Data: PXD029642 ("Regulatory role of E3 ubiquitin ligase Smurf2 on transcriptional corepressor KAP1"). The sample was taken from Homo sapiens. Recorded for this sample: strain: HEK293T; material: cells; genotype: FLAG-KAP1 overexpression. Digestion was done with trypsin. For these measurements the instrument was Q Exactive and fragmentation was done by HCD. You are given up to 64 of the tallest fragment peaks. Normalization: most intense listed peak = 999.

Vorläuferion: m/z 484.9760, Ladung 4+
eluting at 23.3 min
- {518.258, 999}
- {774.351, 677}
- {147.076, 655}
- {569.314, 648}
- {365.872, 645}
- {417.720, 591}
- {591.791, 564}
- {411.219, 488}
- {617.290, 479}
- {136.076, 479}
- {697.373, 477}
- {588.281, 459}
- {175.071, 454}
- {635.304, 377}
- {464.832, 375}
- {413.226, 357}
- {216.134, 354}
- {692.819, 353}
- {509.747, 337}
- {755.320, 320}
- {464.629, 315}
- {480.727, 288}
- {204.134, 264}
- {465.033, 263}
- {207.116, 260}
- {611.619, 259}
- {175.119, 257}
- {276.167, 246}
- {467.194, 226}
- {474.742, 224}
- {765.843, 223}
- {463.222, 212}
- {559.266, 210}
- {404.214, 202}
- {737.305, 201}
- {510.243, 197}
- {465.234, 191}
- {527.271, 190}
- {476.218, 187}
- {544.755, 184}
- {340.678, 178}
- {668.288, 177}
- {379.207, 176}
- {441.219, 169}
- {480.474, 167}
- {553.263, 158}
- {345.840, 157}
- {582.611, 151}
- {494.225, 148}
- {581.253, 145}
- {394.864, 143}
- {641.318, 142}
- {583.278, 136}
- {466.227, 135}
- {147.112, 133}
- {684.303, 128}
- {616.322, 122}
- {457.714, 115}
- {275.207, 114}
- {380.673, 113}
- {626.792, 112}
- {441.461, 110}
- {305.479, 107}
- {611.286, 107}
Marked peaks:
| m/z | ion |
|---|---|
| 136.076 | imm. Y |
| 147.076 | a2 |
| 175.071 | b2 |
| 175.119 | y1 |
| 207.116 | y3++ |
| 216.134 | internal SK |
| 276.167 | y2 |
| 340.678 | y6-NH3++ |
| 345.840 | y9+++ |
| 394.864 | y10+++ |
| 413.226 | y3 |
| 417.720 | y7++ |
| 441.461 | y15++++ |
| 463.222 | y16++++ |
| 466.227 | y8-NH3++ |
| 474.742 | y8++ |
| 480.474 | p-H2O++++ |
| 480.727 | p-H2O++++ isotope |
| 494.225 | internal SKYD |
| 509.747 | y9-NH3++ |
| 518.258 | y9++ |
| 553.263 | b5 |
| 559.266 | y14+++ |
| 569.314 | y5 |
| 583.278 | y10-NH3++ |
| 588.281 | y15+++ |
| 591.791 | y10++ |
| 617.290 | y16+++ |
| 626.792 | y11-NH3++ |
| 635.304 | y11++ |
| 668.288 | b6 |
| 684.303 | y12-NH3++ |
| 692.819 | y12++ |
| 697.373 | y6 |
| 737.305 | b7-H2O |
| 755.320 | b7 |
| 765.843 | y13-NH3++ |
| 774.351 | y13++ |
Rank 1: SSSKYDSFSNHQGVHTR
Estimated confidence: 99%
Close rivals: n/a
Mods: none; Monoisotopic mass: 1935.8824 Da; Precursor error: -3.8 ppm; Matched intensity: 69%; Bonds covered: 15 of 16; From protein: Zinc finger protein 552 (ZNF552, Q9H707); Protein's organism: Homo sapiens; Neutral mass: 1935.875 Da; Order not fixed by the main ion series: G13-V14